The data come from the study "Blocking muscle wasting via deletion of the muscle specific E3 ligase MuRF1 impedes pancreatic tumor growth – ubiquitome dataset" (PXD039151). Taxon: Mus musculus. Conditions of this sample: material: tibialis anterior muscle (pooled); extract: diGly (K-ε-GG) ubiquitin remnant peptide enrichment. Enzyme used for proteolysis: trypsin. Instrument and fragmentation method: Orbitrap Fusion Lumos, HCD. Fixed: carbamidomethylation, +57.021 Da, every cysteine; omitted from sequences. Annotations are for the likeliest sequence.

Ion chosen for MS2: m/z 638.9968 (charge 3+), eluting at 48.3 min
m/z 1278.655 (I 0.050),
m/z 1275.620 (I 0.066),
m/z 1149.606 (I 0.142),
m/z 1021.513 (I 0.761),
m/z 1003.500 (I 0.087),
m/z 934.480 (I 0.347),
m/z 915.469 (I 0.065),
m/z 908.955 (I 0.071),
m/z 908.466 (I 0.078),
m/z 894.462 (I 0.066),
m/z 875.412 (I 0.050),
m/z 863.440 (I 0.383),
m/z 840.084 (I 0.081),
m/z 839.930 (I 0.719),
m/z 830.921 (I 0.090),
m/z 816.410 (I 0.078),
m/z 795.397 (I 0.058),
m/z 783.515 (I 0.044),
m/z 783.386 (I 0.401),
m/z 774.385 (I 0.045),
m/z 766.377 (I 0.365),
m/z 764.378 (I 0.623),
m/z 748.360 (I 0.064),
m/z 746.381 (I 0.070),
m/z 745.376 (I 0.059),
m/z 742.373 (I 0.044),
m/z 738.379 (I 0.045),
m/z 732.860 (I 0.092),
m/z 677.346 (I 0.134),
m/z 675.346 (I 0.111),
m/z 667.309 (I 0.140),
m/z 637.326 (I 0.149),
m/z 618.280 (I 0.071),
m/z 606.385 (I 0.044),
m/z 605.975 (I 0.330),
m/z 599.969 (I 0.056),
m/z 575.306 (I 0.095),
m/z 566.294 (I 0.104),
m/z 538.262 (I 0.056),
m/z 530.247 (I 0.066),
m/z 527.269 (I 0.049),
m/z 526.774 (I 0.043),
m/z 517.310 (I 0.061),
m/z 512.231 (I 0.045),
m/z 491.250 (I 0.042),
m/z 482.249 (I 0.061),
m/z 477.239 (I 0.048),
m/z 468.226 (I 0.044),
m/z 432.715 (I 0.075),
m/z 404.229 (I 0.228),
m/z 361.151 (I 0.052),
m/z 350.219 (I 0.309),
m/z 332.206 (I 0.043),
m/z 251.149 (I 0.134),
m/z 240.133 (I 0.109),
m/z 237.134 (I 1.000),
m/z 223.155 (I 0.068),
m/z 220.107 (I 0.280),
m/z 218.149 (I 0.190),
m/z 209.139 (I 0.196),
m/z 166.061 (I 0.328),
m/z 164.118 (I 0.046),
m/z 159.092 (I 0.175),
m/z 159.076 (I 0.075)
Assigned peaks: 237.134 b2 | 1021.513 y9 | 839.930 y15++ | 764.378 y6 | 783.386 y14++ | 863.440 y7 | 766.377 b7 | 934.480 y8 | 605.975 y16+++ | 350.219 b3 | 404.229 y3 | 209.139 a2 | 218.149 y2 | 159.092 imm(W) | 637.326 b6 | 1149.606 y10 | 251.149 int. HL | 677.346 y5 | 675.346 y12++ | 566.294 b5 | 575.306 y10++ | 732.860 y13++ | 830.921 y15-H2O++ | 1003.500 y9-H2O | 908.466 y16++ | 159.076 int. SA | 223.155 int. HL-CO | 894.462 b8 | 748.360 b7-H2O | 517.310 y4 | 482.249 b9-H2O++ | 361.151 int. SCL | 1278.655 y11 | 774.385 y14-H2O++ | 738.379 a7 | 526.774 b10++ | 332.206 b3-H2O | 491.250 b9++
Candidate peptides: {"VHLTDAEKSAVSCLWAK": 0.99}
Mods: only the fixed ones; Formula: C84H135N23O26S; Mass error: +0.9 ppm; Explained intensity: 79%; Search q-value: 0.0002; Neutral mass: 1913.969 Da